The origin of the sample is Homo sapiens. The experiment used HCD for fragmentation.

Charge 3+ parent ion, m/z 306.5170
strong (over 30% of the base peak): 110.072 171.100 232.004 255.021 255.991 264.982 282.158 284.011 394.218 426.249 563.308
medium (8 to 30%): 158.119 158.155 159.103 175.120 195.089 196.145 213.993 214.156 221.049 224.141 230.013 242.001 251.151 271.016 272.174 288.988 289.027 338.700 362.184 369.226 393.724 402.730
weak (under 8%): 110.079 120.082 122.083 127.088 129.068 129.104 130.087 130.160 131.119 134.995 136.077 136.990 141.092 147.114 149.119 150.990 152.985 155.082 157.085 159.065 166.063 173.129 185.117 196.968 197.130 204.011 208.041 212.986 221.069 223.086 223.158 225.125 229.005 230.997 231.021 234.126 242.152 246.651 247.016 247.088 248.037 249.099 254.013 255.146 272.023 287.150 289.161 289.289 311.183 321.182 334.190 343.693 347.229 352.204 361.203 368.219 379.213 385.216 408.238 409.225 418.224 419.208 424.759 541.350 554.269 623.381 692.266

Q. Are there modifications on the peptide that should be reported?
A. No reportable modification.

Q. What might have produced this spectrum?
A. IQLHPPGR
Estimated confidence: 0.95

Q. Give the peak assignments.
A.
110.072	Imm-H
175.120	y1
214.156	a2
224.141	b2-H2O
225.125	b2-NH3
242.152	b2
246.651	b4^2+
282.158	y5^2+
311.183	y3-H2O
338.700	y6^2+
379.213	int. QLH
394.218	y7-NH3^2+
402.730	y7^2+
408.238	y4-H2O
409.225	y4-NH3
426.249	y4
563.308	y5